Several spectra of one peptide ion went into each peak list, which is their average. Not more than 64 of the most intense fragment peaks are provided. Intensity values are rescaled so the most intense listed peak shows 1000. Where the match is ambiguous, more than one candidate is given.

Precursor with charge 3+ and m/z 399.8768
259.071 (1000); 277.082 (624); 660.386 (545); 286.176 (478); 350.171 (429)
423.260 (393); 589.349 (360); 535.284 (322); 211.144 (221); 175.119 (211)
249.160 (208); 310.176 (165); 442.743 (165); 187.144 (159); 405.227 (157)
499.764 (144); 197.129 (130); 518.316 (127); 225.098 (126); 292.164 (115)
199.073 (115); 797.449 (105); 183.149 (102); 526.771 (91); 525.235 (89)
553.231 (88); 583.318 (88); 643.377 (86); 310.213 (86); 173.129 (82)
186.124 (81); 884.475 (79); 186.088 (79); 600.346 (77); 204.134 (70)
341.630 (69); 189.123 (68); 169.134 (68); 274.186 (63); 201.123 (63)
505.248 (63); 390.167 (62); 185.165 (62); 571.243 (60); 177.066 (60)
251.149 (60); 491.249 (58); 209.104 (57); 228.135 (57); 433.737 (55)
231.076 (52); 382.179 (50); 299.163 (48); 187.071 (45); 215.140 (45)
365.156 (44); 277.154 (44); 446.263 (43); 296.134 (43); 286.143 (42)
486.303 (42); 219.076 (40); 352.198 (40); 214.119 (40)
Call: GAANSHAAIMVR (confidence 99%)
Modifications: none
Chemical formula: C49H84N18O15S
Theoretical neutral mass: 1196.6084 Da
Explained intensity: 29%
Backbone bonds with an ion: 10 of 11
From protein: Phosphoenolpyruvate-dependent phosphotransferase system (ptsP, P37177)
Protein's organism: Escherichia coli
Order taken from the database: G1-A2
Fragment ions: 175.12 y1, 251.15 y4-NH3^2, 274.19 y2, 296.13 b4-H2O, 405.23 y3, 433.74 y8-H2O^2, 442.74 y8^2, 491.25 y9-NH3^2, 499.76 y9^2, 518.32 y4, 526.77 y10-NH3^2, 535.28 y10^2, 589.35 y5, 660.39 y6, 797.45 y7, 884.48 y8

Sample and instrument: Sample organism: Escherichia coli. Precursors were fragmented using HCD.